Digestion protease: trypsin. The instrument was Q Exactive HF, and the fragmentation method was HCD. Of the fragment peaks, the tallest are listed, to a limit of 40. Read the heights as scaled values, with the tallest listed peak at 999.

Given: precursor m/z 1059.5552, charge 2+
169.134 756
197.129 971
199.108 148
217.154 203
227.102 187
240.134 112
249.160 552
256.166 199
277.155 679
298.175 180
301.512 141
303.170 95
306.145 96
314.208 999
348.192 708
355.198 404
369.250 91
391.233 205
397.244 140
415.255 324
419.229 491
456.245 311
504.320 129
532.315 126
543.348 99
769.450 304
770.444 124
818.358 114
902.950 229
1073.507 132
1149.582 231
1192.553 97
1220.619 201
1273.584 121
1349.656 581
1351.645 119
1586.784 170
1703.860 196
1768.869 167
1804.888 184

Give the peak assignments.
217.15 y2 +VV, 314.21 y3 +P, 415.26 y4 +T, 543.35 y5 +K, 769.45 y7 +PE, 1586.78 y15, 277.16 b2 +YL, 348.19 b3 +A, 419.23 b4 +A, 532.32 b5 +L, 1149.58 b11, 1220.62 b12 +A, 1349.66 b13 +E, 1703.86 b16 +PEK, 1804.89 b17 +T, 902.95 b17++, 397.24 y4-H2O, 249.16 a2, 391.23 a4, 504.32 a5, 169.13 internal PV-CO, 197.13 internal PV, 199.11 internal TP, 227.10 internal EP, 256.17 internal LAA, 298.18 internal TPV, 355.20 internal PEK, 369.25 internal LAAL, 456.25 internal PEKT

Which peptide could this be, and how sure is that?
YLAALSDSEKAAEPEKTPVV (very high)

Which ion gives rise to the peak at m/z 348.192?
The signal at m/z 348.192 is annotated b3: the first 3 residues (YLA), charge 1+.

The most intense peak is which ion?
m/z 314.208 is due to y3, that is, the last 3 residues (PVV), charge 1+.